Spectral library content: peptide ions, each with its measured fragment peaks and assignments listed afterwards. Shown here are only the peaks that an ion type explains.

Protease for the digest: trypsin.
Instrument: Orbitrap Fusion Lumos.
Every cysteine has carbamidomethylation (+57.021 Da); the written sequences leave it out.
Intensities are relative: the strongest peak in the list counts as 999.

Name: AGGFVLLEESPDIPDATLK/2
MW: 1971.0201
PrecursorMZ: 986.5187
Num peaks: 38
186.087 50 b3
213.087 132 internal PD
213.160 36 internal VL
227.175 36 internal LL
243.134 40 internal LE
260.197 49 y2
262.119 87 internal GGF
284.124 108 internal PDA
300.120 65 internal SPD
304.166 37 internal GFV
305.162 329 a4
326.172 67 internal PDI
333.156 217 b4
346.127 31 internal EES
361.188 104 internal GGFV
361.245 77 y3
385.173 119 internal PDAT
404.230 192 a5
413.204 37 internal SPDI
414.272 34 y4-18
432.225 164 b5
432.284 159 y4
459.209 39 internal LEES
498.257 101 internal PDATL
517.314 117 a6
545.310 110 b6
547.308 40 y5
626.352 112 y6-18
644.363 999 y6
757.447 243 y7
872.470 36 y8
969.527 359 y9
1056.559 196 y10
1185.602 107 y11
1296.637 55 y12-18
1314.649 168 y12
1427.733 149 y13
1540.813 90 y14
Estimated probability: 99%

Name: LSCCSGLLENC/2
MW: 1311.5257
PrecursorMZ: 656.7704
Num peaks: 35
133.043 572 imm. C(cam)
173.128 67 a2
179.049 999 y1
201.123 84 b2
215.139 100 internal LE-28
226.082 161 internal EN-18
230.059 83 internal SC-18
243.134 225 internal LE
244.093 122 internal EN
248.070 260 internal SC
258.145 136 internal SGL
275.081 99 y2-18
276.065 494 y2-17
284.197 64 internal GLL
293.092 879 y2
305.091 138 internal CSG
321.069 126 internal CC
343.144 203 b3-18
357.177 81 internal LEN
371.229 126 internal SGLL
404.123 133 y3-18
405.110 75 y3-17
408.100 140 internal SCC
418.176 202 internal CSGL
422.134 94 y3
465.122 75 internal CCSG
518.193 65 y4-17
535.218 82 y4
637.242 170 a6
647.228 301 b6-18
665.239 291 b6
687.311 73 y6-18
750.326 274 a7
760.311 269 b7-18
778.321 351 b7
Estimated probability: 99%

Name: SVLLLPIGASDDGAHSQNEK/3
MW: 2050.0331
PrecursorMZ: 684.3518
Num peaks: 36
159.113 176 a2
171.113 26 internal IG
183.149 336 internal LP-28
187.108 279 b2
199.181 101 internal LL-28
211.144 113 internal LP
227.176 145 internal LL
242.150 24 internal IGA
268.166 110 internal PIG
282.182 71 b3-18
300.192 526 b3
339.203 57 internal PIGA
385.282 61 a4
390.199 45 y3
395.266 67 b4-18
413.276 170 b4
501.233 27 y4-17
518.257 35 y4
541.260 27 internal PIGASD
605.289 174 y5
742.349 169 y6
813.382 38 y7
870.407 250 y8
985.434 172 y9
1100.463 126 y10
1169.483 28 y11-18
1187.492 359 y11
1258.528 148 y12
1297.542 163 y13-18
1298.528 109 y13-17
1315.552 999 y13
1410.619 60 y14-18
1428.638 289 y14
1507.670 142 y15-18
1525.697 746 y15
1638.774 111 y16
Estimated probability: 99%

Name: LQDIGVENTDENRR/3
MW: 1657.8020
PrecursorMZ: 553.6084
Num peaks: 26
175.119 60 y1
201.124 66 internal DI-28
225.124 175 b2-17
229.119 26 internal DI
242.150 54 b2
244.093 44 internal QD
286.140 44 internal DIG
340.151 27 b3-17
357.177 69 b3
400.184 37 internal GVEN
574.305 96 y4
672.306 25 y5-17
887.396 54 y7-17
904.426 95 y7
1016.440 90 y8-17
1033.467 122 y8
1132.534 71 y9
1172.527 77 y10-17
1189.554 578 y10
1285.615 50 y11-17
1302.639 619 y11
1400.646 58 y12-17
1417.669 999 y12
1527.714 135 y13-18
1528.701 408 y13-17
1545.719 210 y13
Estimated probability: 99%

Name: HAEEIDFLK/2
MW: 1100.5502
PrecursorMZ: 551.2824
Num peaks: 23
110.071 504 imm. H
120.081 497 imm. F
129.102 369 y1-18
130.086 271 y1-17
147.113 477 y1
181.108 242 a2
209.103 503 b2
260.197 246 y2
320.135 119 b3-18
330.130 84 internal AEE
407.265 213 y3
467.188 226 b4
522.292 80 y4
580.271 190 b5
677.293 117 b6-18
695.298 942 b6
814.373 242 a7
824.360 93 b7-18
842.366 516 b7
893.454 325 y7
955.450 137 b8
964.490 493 y8
1101.549 999 parent
Estimated probability: 99%